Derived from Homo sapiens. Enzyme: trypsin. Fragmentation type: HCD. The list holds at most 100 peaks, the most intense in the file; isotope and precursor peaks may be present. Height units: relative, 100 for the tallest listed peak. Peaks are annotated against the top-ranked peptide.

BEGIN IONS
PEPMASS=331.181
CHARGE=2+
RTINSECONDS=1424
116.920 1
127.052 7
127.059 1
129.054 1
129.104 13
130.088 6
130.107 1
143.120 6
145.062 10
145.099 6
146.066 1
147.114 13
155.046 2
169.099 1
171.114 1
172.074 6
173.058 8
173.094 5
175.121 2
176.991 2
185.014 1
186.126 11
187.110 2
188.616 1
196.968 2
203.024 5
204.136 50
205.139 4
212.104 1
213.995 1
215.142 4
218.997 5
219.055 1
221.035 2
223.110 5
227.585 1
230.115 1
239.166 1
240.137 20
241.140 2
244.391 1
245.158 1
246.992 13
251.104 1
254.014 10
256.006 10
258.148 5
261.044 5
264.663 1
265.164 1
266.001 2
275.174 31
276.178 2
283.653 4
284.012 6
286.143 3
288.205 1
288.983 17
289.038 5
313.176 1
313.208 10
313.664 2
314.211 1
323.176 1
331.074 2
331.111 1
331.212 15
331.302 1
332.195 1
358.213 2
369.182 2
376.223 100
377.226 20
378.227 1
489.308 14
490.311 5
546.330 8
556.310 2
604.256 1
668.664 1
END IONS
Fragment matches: 129.104 y1-H2O, 130.088 y1-NH3, 130.107 y1-H2O M+1, 143.120 GI-CO internal, 145.062 a2, 145.099 TA-CO internal, 146.066 a2 M+1, 147.114 y1, 155.046 b2-H2O, 171.114 GI internal, 173.058 b2, 173.094 TA internal, 186.126 y2-H2O, 187.110 y2-NH3, 188.616 y4++, 204.136 y2, 205.139 y2 M+1, 212.104 TAG-H2O internal, 215.142 IT internal, 230.115 TAG internal, 245.158 y5++, 258.148 a3, 264.663 y6-H2O++, 275.174 y3, 276.178 y3 M+1, 286.143 b3, 358.213 y4-H2O, 369.182 b4-H2O, 376.223 y4, 377.226 y4 M+1, 378.227 y4 M+2, 489.308 y5, 490.311 y5 M+1, 546.330 y6
Leading candidate: DGITAGK
Match probability: 0.99
Chemical formula: C27H48N8O11 | Calculated monoisotopic mass: 660.3443 Da | Backbone bonds with an ion: 6 of 6